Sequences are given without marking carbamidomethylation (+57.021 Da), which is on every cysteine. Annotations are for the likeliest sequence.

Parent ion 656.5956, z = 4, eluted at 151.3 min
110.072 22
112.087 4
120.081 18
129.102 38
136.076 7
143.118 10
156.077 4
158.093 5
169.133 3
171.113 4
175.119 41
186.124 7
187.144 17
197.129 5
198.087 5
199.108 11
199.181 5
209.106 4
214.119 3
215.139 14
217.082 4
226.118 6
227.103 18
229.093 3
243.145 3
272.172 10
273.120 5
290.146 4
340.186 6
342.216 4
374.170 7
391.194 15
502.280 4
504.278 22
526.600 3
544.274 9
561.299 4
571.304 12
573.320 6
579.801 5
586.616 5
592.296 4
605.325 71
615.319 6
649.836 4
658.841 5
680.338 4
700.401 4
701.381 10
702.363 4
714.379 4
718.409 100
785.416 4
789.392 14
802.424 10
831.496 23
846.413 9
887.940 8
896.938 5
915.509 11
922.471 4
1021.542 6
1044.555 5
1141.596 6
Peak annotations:
110.072 immonium H
112.087 immonium R-17
120.081 immonium F
143.118 int(GI-28)
158.093 y1-17
171.113 int(GI)
175.119 y1
186.124 int(NV-28)
187.144 int(TI-28)
197.129 int(TI-18)
214.119 int(NV)
215.139 int(TI)
217.082 int(TD)
226.118 b2-17
229.093 int(NN)
243.145 b2
273.120 y2-17
290.146 y2
342.216 b3
374.170 y3-17
391.194 y3
504.278 y4
526.600 b15^3
544.274 b5
579.801 b11^2
605.325 y5
615.319 b12^2
649.836 b13-18^2
658.841 b13^2
700.401 y6-18
701.381 y6-17
714.379 b7
718.409 y6
785.416 b8
789.392 b15^2
831.496 y7
846.413 b16^2
887.940 b17-18^2
896.938 b17^2
915.509 y8-17
922.471 b9
1021.542 b10
Match: KNVSDGIAHVHASFNNTIITITDR
Assignment confidence: confident
Mods: none
Formula: C113H183N35O37
Matched intensity: 75%
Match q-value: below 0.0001
Protein: Small ribosomal subunit protein uS11 (rpsK, Q7WR99)
Residues: 18-41
Organism: Bordetella bronchiseptica
Precursor neutral mass: 2622.353 Da

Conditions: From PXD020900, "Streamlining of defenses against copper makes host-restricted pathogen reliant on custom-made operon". The specimen is from Bordetella bronchiseptica. The sample: material: cells; medium: Stainer-Scholte medium. Protease used: trypsin. Spectra were acquired on Q Exactive.